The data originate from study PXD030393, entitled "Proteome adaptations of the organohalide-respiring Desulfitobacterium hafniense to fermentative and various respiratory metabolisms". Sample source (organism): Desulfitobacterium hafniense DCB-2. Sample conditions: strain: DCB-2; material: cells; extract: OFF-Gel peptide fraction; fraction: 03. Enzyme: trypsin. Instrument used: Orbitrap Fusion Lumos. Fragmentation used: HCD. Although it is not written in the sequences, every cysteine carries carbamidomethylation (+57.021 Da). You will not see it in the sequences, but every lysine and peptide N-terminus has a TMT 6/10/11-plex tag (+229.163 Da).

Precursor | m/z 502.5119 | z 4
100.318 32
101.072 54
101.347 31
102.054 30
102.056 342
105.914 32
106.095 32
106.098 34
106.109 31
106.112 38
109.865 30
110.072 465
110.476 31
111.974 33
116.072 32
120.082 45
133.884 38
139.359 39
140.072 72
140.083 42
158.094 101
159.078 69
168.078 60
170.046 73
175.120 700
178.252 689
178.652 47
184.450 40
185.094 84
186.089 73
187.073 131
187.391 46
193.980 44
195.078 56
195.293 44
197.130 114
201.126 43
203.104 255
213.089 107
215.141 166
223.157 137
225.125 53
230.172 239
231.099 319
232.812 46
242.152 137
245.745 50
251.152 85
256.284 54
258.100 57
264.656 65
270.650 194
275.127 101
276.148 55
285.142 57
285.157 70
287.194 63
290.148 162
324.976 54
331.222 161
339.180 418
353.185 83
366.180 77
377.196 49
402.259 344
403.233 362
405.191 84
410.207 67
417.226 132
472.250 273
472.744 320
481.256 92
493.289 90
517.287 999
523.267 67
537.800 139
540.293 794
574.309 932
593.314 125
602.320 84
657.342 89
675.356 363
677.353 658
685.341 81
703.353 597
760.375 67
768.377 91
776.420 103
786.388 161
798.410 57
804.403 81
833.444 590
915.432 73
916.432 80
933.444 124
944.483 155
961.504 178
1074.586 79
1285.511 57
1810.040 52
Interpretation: TADGETEIQGVHHIDR (confidence 0.99)
Modifications: only the fixed ones | Elemental formula: C81[13C]4H136N25[15N]O30 | Calculated mass: 2006.0020 Da | Precursor mass error: +8.2 ppm | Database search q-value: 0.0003 | Protein: UDP-N-acetylglucosamine 1-carboxyvinyltransferase (murA, B8FZ31) | Residues: 381-396 | Peptide ends: one end was not made by the enzyme
Annotated peaks: 101.072 imm(Q); 102.056 imm(E); 110.072 imm(H); 158.094 y1-17; 159.078 int AD-28; 175.120 y1; 186.089 int QG; 187.073 int AD; 203.104 int ET-28; 213.089 int ET-18; 223.157 int HI-28; 230.172 cleaved tag; 231.099 int ET; 242.152 int IQ; 251.152 int HI; 270.650 y4^2+; 275.127 int HH; 285.157 int QGV; 290.148 y2; 331.222 b1; 339.180 y5^2+; 366.180 int HID; 402.259 b2; 403.233 y3; 417.226 y7^2+; 472.250 y8-18^2+; 472.744 y8-17^2+; 481.256 y8^2+; 517.287 b3; 523.267 y4-17; 537.800 y9^2+; 540.293 y4; 574.309 b4; 593.314 y10-18^2+; 602.320 y10^2+; 675.356 a5; 677.353 y5; 685.341 b5-18; 703.353 b5; 776.420 y6; 786.388 b6-18; 804.403 b6; 833.444 y7; 915.432 b7-18; 916.432 b7-18 iso1; 933.444 b7; 944.483 y8-17; 961.504 y8; 1074.586 y9